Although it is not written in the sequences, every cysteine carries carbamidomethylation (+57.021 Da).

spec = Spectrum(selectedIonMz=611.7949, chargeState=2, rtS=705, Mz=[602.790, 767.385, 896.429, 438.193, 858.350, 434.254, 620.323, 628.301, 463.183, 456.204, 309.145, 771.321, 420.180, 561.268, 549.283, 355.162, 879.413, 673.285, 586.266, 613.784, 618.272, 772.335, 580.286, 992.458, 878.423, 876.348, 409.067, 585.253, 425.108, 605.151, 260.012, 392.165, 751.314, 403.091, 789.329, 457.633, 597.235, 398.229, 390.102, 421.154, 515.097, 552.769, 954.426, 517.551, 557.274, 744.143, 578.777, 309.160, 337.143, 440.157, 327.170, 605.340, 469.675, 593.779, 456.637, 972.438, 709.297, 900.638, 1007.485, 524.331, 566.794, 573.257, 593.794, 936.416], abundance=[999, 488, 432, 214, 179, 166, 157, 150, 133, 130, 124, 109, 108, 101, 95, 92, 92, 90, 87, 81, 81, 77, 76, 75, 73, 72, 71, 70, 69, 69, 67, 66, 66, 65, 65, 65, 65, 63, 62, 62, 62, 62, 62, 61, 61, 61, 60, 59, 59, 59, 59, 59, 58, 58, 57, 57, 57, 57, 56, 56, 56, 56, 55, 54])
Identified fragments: 434.25 is y4, 549.28 is y5, 620.32 is y6, 767.39 is y7, 896.43 is y8, 327.17 is b3, 456.20 is b4, 789.33 is b7, 876.35 is b8, 878.42 is y8-H2O, 879.41 is y8-NH3, 1007.49 is y9-NH3, 309.16 is b3-H2O, 438.19 is b4-H2O, 585.25 is b5-H2O, 771.32 is b7-H2O, 858.35 is b8-H2O, 972.44 is b9-NH3, 602.79 is precursor-H2O^2+
Proposed peptides: {"(-18.01)-ESKEFADSISK": 0.70}
Measured neutral mass: 1221.575 Da

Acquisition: Conditions of this sample: organism: Macaca fascicularis; material: sperm. Protein cleavage by trypsin. Instrument for these spectra: timsTOF Pro.